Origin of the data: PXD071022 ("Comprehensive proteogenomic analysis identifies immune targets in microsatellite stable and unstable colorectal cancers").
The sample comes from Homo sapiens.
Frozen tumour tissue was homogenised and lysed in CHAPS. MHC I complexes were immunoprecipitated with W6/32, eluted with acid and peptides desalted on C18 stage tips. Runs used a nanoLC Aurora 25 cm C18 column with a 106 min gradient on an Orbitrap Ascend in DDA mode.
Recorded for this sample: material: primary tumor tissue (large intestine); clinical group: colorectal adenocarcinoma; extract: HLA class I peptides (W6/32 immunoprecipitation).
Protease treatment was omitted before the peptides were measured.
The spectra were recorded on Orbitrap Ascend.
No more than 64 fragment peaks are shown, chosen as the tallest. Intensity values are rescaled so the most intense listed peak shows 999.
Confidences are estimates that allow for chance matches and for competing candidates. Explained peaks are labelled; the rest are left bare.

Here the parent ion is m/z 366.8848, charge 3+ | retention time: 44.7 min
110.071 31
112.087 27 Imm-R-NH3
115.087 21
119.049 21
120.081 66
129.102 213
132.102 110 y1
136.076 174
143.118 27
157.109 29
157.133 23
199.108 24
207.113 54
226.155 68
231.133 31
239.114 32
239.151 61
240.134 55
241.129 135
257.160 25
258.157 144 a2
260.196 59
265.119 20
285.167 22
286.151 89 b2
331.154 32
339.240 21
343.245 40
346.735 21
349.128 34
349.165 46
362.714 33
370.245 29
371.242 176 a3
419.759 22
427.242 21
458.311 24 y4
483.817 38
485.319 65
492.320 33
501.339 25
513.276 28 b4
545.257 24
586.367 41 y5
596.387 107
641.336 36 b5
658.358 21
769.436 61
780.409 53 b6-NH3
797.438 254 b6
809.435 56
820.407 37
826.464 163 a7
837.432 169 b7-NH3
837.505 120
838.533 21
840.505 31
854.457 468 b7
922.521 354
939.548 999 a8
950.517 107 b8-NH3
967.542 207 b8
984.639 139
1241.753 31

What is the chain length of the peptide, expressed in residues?
Residue count: 9.

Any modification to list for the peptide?
Nope.

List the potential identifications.
RELNQRGLL (confident)

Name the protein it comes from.
Latent-transforming growth factor beta-binding protein 3 (LTBP3, Q9NS15), residues 1259 to 1267.

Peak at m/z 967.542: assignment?
m/z 967.542: b8, the first 8 residues (RELNQRGL), charge 1+.

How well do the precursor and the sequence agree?
Theoretical m/z 366.8841; mass error +1.8 ppm.

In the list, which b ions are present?
b2, b4, b5, b6, b7 and b8.